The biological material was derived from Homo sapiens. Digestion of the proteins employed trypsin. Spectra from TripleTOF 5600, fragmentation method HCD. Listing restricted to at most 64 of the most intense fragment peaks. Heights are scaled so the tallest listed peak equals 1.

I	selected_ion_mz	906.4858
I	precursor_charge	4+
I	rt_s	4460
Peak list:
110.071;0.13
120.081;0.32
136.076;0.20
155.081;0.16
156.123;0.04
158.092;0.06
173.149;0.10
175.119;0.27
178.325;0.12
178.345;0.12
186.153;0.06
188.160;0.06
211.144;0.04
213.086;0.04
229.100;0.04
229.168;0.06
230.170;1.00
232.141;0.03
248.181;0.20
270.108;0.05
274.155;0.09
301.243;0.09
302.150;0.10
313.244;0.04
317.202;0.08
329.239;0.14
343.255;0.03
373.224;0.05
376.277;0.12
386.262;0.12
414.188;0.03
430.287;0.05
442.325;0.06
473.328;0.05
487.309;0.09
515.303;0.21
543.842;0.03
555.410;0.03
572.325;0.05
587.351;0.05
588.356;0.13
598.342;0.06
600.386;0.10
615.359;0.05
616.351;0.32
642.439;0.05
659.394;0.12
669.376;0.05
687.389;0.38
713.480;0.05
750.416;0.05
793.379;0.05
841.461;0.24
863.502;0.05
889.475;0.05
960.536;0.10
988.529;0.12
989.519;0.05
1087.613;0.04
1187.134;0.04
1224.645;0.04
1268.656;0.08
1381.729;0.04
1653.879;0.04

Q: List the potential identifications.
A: [+229.1629]-VGETAPGFVYSEYEK[+229.1629]EYEK[+229.1629]EQALIR - 0.99

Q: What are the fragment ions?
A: y1 +R (175.119), y5 (600.386), y7 2+ +K[+229.1629]E (543.842), y15 2+ (1187.134), y16 2+ +Y (1268.656), b1 +[+229.1629]-V (329.239), b2 +G (386.262), b3 +E (515.303), b4 +T (616.351), b5 +A (687.389), b7 +PG (841.461), b8 +F (988.529), y1-NH3 (158.092), b4-H2O (598.342), b5-H2O (669.376), a1 (301.243), a3 (487.309), a4 (588.356), a5 (659.394), a8 (960.536), internal-PG (155.081), internal-PGF (302.150), Imm-F (120.081), Imm-Y (136.076), tag ion (230.170)

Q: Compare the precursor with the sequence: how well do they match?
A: The calculated m/z equals 906.4867; accordingly, the error equals -0.9 ppm.

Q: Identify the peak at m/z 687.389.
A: m/z 687.389 is assigned as b5, that is, the first 5 residues (VGETA), charge 1+.

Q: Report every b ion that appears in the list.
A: b1, b2, b3, b4, b5, b7 and b8.

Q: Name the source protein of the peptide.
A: Titin (TTN, Q8WZ42), residues 1202 to 1226.